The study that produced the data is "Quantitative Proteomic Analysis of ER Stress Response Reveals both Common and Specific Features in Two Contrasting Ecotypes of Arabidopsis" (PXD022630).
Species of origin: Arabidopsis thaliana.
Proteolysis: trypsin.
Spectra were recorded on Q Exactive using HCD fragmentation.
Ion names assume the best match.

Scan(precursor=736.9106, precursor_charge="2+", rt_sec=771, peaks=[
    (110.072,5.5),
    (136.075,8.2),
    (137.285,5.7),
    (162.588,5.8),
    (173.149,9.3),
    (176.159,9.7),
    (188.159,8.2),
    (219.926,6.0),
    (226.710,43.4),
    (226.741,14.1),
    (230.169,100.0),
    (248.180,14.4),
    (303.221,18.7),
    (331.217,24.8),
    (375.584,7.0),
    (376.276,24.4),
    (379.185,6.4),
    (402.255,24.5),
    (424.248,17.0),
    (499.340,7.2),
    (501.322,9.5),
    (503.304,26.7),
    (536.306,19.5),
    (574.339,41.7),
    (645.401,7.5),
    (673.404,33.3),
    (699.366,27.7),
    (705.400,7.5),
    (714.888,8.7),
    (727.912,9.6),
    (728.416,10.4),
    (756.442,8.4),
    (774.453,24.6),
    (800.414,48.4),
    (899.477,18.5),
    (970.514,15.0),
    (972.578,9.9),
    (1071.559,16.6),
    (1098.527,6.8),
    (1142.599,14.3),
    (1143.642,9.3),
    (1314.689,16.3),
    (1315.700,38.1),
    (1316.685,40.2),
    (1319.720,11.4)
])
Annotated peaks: 136.08 = immonium Y, 230.17 = tag ion, 303.22 = a1, 331.22 = b1, 376.28 = y1, 402.26 = b2, 503.30 = b3, 536.31 = y2, 574.34 = b4, 645.40 = a5, 673.40 = b5, 699.37 = y3, 727.91 = prec-H2O^2+, 728.42 = prec-H2O^2+ 13C, 756.44 = b6-H2O, 774.45 = b6, 800.41 = y4, 899.48 = y5, 970.51 = y6, 1071.56 = y7, 1142.60 = y8
Top hit: (tmt)-TATAVTYC(cam)K(tmt) (0.99)
PTMs: a TMT 6/10/11-plex tag on the N-terminus, carbamidomethylation on C8 and a TMT 6/10/11-plex tag on K9
Theoretical neutral mass: 1471.8110 Da
Explained intensity: 62%
Source protein: Small ribosomal subunit protein uS9y (RPS16B, Q9M8X9)
Taxon: Arabidopsis thaliana
Measured neutral mass: 1471.807 Da